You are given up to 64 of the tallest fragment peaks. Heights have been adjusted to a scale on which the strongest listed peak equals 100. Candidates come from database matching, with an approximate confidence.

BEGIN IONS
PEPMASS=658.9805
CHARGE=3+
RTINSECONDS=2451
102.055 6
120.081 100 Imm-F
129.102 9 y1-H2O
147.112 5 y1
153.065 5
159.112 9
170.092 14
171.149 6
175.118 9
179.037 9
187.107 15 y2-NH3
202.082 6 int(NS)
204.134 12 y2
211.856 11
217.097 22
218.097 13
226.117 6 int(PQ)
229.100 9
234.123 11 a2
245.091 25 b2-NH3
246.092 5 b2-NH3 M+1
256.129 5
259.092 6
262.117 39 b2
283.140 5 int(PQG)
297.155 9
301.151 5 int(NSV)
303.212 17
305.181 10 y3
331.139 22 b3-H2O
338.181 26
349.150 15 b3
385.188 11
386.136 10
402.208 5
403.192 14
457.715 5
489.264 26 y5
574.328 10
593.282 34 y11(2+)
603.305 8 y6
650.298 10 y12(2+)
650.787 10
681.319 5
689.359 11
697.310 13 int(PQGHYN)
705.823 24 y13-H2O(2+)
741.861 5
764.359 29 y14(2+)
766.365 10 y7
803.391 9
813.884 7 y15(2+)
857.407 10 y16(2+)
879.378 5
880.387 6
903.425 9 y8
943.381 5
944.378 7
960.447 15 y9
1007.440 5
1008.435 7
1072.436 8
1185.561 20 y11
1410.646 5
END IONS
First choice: FNSVVT(fo)NPQGHYNPSTGK 85%
Elemental formula: C86H127N25O29
Intensity explained: 61%
Cleavages seen: 13 of 17

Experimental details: The study's record names Mus musculus and Rattus norvegicus. Sample conditions: material: brain plasma membrane-enriched fraction; genotype: TRPC1 knockout; treatment: affinity purification with anti-TRPC1 antibodies (1A+1B); extract: solubilised in ComplexioLyte CL-91. Proteolysis was carried out with trypsin.